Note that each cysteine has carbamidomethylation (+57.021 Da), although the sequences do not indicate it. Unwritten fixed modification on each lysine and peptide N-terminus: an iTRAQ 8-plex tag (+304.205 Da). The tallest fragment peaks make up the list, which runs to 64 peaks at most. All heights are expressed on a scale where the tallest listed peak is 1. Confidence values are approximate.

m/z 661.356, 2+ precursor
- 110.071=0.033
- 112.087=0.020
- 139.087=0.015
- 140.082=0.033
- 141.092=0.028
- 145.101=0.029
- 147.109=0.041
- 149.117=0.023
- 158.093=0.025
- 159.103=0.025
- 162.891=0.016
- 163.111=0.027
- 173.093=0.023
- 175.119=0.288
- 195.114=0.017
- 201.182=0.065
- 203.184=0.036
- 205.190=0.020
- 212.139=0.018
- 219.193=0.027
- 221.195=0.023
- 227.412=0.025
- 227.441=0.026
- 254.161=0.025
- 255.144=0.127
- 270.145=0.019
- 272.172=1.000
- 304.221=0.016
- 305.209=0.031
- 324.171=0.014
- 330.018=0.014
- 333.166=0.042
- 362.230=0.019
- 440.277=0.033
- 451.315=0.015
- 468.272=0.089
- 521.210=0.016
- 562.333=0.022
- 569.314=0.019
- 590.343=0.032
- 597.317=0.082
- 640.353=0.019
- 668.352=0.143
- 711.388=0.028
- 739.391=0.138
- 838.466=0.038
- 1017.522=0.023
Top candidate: YEAAVPDPR [99%]
Theoretical neutral mass: 1320.6981 Da | Cleavages seen: 7 of 8 | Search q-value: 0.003 | Order taken from the database: P6-D7
Peak assignments:
272.172 → y2
175.119 → y1
668.352 → b3
739.391 → b4
255.144 → y2-NH3
468.272 → b1
597.317 → b2
838.466 → b5
440.277 → a1
158.093 → y1-NH3
254.161 → y2-H2O
112.087 → imm. R-NH3
640.353 → a3

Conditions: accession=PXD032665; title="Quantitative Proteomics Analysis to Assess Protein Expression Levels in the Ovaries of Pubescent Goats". Sample source (organism): Capra hircus. Cleaved with trypsin. The spectra were recorded on Q Exactive HF.